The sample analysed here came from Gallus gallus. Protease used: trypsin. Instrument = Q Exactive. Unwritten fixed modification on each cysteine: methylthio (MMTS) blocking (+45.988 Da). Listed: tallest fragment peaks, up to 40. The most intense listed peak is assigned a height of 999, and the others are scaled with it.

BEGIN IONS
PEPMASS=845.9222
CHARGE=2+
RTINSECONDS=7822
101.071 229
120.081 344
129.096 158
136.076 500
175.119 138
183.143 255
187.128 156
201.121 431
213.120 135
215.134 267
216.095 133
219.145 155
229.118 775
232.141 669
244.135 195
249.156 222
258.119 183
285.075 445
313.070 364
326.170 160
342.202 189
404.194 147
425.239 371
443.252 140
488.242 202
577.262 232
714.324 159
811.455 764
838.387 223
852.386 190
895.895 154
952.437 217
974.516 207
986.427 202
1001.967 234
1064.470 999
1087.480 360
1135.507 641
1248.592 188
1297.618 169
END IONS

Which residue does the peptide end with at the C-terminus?
Lysine [K].

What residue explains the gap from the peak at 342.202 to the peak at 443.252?
The spacing comes out at 101.050. That corresponds to threonine (T), residue mass 101.048.

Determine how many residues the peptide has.
14 residues long.

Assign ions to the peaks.
577.262 (y4+), 852.386 (y6+), 1064.470 (y8+), 1135.507 (y9+), 1248.592 (y10+), 229.118 (b2+), 342.202 (b3+), 443.252 (b4+), 425.239 (b4-H2O+), 201.121 (a2+), 101.071 (Q immonium), 120.081 (F immonium)

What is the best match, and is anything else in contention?
* VELTIAPDFQWDEK 99%

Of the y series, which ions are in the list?
y4, y6, y8, y9 and y10.

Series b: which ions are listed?
b2, b3 and b4.

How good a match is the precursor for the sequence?
Calculated m/z 845.9198 implies an error of +2.9 ppm.